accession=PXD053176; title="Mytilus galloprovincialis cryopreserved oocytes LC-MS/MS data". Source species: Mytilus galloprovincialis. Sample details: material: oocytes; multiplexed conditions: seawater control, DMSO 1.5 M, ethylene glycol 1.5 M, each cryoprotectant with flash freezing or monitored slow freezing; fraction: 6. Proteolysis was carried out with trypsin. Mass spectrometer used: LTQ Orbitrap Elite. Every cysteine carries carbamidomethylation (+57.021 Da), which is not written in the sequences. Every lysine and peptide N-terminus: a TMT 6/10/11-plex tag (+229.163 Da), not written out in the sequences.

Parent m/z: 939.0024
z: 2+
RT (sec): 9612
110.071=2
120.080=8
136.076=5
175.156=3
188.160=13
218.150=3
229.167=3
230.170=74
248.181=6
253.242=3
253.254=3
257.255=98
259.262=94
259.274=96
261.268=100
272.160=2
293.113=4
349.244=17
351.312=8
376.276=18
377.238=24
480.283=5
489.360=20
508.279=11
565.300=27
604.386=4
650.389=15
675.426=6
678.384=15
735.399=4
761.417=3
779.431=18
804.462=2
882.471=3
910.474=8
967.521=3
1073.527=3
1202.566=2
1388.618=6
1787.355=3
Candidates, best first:
- FMGITMYEADIK, probability 0.99
Molecular formula: C80[13C]8H139N15[15N]2O23S2; Error: +1.2 ppm; Explained intensity: 40%; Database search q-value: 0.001; Protein match: Uncharacterized protein (MGAL_10B007857, A0A8B6DKJ4); Residues: 376-387
What each peak is: 120.080 -> imm. F, 136.076 -> imm. Y, 230.170 -> intact tag, 272.160 -> int. GIT, 349.244 -> a1, 376.276 -> y1, 377.238 -> b1, 480.283 -> a2, 489.360 -> y2, 508.279 -> b2, 565.300 -> b3, 604.386 -> y3, 650.389 -> a4, 675.426 -> y4, 678.384 -> b4, 761.417 -> b5-H2O, 779.431 -> b5, 804.462 -> y5, 882.471 -> a6, 910.474 -> b6, 967.521 -> y6, 1073.527 -> b7, 1202.566 -> b8